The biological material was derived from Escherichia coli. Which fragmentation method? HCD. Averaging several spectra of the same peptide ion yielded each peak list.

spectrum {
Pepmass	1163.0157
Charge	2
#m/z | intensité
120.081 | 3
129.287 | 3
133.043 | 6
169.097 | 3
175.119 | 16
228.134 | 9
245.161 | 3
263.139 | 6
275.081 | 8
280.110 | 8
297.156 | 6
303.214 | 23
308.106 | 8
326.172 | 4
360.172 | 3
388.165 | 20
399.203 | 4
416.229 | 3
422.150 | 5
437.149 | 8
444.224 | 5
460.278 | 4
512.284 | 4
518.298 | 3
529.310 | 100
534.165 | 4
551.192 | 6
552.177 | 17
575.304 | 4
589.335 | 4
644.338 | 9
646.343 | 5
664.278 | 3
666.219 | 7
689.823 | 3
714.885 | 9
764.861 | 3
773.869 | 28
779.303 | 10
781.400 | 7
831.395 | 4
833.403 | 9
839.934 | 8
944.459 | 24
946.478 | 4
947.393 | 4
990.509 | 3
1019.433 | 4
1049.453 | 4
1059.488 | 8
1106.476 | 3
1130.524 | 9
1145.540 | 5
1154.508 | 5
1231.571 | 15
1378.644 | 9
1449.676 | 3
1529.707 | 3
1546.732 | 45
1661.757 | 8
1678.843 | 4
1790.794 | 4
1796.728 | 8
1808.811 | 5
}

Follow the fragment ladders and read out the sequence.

At charge 2+, a precursor m/z of 1163.0157 gives a neutral mass of 2324.017 Da.

y ladder, read from the C-terminal end, beginning with water plus a proton (19.018):
y1 175.119: +156.101 = R
y2 303.214: +128.095 = K
y4 529.310: +226.096 = perhaps E + P (order unknown)
y5 644.338: +115.028 = D
y6 781.400: +137.062 = H
y7 944.459: +163.059 = Y
y8 1059.488: +115.029 = D
y9 1130.524: +71.036 = A
y10 1231.571: +101.047 = T
y11 1378.644: +147.073 = F
y12 1449.676: +71.032 = A
y13 1546.732: +97.056 = P
y14 1661.757: +115.025 = D
y15 1790.794: +129.037 = E
Delta mass, final y ion to intact peptide (MH+): 534.23 = a gap, left open

For the b series, read from the N-terminus and start from a proton (1.007):
b2 228.134: +227.127 = perhaps A + R, or L/I + N, or Q + V (order unknown)
b? 388.165: +160.031 = perhaps C + G (order unknown)
b? 664.278: +276.113 = perhaps E + F (order unknown)
b? 779.303: +115.025 = D
b? 947.393: +168.090 = perhaps A + P (order unknown)
b? 1796.728: +849.335 = a gap, left open

b 388.165 plus y 1790.794 differs from the neutral mass plus two protons by 147.07 = F

Partial sequence: {227.127}{160.031}FEDPAFTADYHD{226.096}KR.

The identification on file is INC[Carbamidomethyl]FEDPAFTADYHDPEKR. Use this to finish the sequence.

The gap of 227.127 is IN, calculated 227.127.
The gap of 160.031 is C[Carbamidomethyl], calculated 160.031.
The gap of 226.096 is PE, calculated 226.095.
Calculated mass 2324.017 Da; observed 2324.017 Da.

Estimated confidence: 99%
Annotation: y4+ 529.310, y13+ 1546.732, y13++ 773.869, y7+ 944.459, y2+ 303.214, b3+ 388.165, int(C[Carbamidomethyl]FED) 552.177, y1+ 175.119, y10+ 1231.571, b6+ 779.303, y9+ 1130.524, y11+ 1378.644, b2+ 228.134, y5+ 644.338, y8+ 1059.488, int(C[Carbamidomethyl]F) 308.106, int(C[Carbamidomethyl]F-CO) 280.110, int(C[Carbamidomethyl]FE) 437.149, int(NC[Carbamidomethyl]) 275.081, b15+ 1796.728, y14+ 1661.757, y6+ 781.400, C(cam) immonium 133.043, int(NC[Carbamidomethyl]FE) 551.192, p-NH3++ 1154.508, int(NC[Carbamidomethyl]F) 422.150, y4-NH3+ 512.284, y17++ 1049.453, y15+ 1790.794, b8+ 947.393, int(PA) 169.097, y13-H2O++ 764.861, F immonium 120.081, y12+ 1449.676, y11++ 689.823, y13-NH3+ 1529.707, b5+ 664.278, y18++ 1106.476, a3+ 360.172